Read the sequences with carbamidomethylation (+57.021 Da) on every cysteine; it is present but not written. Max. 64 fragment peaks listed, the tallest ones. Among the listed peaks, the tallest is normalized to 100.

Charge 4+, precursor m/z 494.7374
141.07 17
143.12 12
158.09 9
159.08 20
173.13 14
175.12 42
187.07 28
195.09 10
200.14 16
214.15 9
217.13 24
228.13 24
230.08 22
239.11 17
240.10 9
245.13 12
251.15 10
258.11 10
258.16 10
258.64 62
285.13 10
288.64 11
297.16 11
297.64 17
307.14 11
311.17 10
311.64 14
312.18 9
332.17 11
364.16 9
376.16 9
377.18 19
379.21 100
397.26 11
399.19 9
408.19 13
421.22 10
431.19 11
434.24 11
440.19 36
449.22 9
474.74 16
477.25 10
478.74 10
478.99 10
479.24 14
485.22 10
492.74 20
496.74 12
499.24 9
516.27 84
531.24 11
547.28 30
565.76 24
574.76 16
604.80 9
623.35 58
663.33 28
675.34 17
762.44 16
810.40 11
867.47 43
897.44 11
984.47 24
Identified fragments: y1 = 175.12, y3 = 379.21, y4 = 516.27, y4^2 = 258.64, y5 = 663.33, y5^2 = 332.17, y6 = 810.40, y7 = 897.44, y7^2 = 449.22, y8 = 984.47, y8^2 = 492.74, b2 = 239.11, b4 = 485.22, b5^2 = 311.64, b6^2 = 376.16, b7^2 = 440.19, b8^2 = 496.74, y1-NH3 = 158.09, y4-NH3 = 499.24, y10-NH3^2 = 604.80, b4-CH4SO = 421.22, b7-H2O^2 = 431.19, b9-H2O^2 = 531.24, b10-H2O^2 = 574.76, prec-CH4SO^4 = 478.74, int HG = 195.09, int EQ-H2O = 240.10, int EQ = 258.11, int FH = 285.13, prec-CH4SO^4 isotope = 478.99, prec-CH4SO^4 2nd isotope = 479.24
Best candidate: HTM(ox)VHEQISSFFHGFR
How sure: firm
Also possible: none close
Molecular formula: C89H126N26O24S | Mass error: +2.3 ppm | Intensity explained: 53% | Protein: Citrate synthase (gltA, B6EHU9) | Residues: 111-126 | Species: Aliivibrio salmonicida | Residues the ladder does not order: H1-T2, M3-V4, G14-F15

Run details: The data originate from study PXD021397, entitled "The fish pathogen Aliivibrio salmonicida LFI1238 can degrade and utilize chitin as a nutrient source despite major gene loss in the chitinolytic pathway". Sample organism: Aliivibrio salmonicida LFI1238. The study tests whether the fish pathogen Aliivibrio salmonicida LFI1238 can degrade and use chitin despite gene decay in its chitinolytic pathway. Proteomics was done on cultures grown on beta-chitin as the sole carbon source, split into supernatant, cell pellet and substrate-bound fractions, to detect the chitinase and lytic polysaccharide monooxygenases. Sample conditions: strain: LFI1238; medium: minimal medium with 1% beta-chitin as sole carbon source; time: mid-exponential phase. Proteins were subjected to digestion with trypsin. The mass spectrometer used was Q Exactive, with HCD as the fragmentation method.